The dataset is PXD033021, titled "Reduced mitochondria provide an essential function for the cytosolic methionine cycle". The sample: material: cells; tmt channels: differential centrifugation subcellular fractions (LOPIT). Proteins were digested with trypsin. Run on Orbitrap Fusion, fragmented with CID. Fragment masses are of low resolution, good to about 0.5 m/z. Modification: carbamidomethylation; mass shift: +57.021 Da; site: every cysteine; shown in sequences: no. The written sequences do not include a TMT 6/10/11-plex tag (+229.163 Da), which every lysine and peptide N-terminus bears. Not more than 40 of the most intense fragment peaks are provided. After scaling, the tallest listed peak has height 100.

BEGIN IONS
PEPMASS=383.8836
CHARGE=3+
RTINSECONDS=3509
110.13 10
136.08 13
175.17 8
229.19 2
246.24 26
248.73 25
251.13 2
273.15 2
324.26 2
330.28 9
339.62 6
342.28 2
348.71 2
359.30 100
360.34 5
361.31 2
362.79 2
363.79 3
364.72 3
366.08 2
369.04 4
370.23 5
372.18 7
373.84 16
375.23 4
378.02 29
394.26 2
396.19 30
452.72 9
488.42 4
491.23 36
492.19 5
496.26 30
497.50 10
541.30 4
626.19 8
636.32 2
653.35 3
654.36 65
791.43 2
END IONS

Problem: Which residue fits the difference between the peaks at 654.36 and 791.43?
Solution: The spacing comes out at 137.07. That corresponds to histidine (H), residue mass 137.06.

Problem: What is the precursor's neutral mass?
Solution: Using (m/z − 1.00728) × 3, the mass is 1148.629 Da.

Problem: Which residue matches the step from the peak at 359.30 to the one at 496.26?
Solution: Between the peaks lies a gap of 136.96, matching histidine (H), for which the residue mass is 137.06.

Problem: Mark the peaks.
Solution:
y(1) +R 175.17
y(2) +A 246.24
y(3) +L 359.30
y(4) +H 496.26
y(4)++ 248.73
y(5)++ +Y 330.28
b(2) +FN 491.23
b(3) +Y 654.36
b(4) +H 791.43
b(4)++ 396.19
b(5)++ +L 452.72
b(6)++ +A 488.42
parent-H2O+++ 378.02
imm(H) 110.13
imm(Y) 136.08
y(3) iso1 360.34
b(2) iso1 492.19

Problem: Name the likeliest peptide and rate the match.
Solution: FNYHLAR
Probability: 0.99

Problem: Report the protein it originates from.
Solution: tRNAHis guanylyltransferase (PAPYR_2326, A0ABQ8UR26), residues 120 to 126.

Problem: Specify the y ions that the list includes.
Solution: y1, y2, y3, y4 and y5.

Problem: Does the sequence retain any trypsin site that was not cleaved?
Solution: Zero.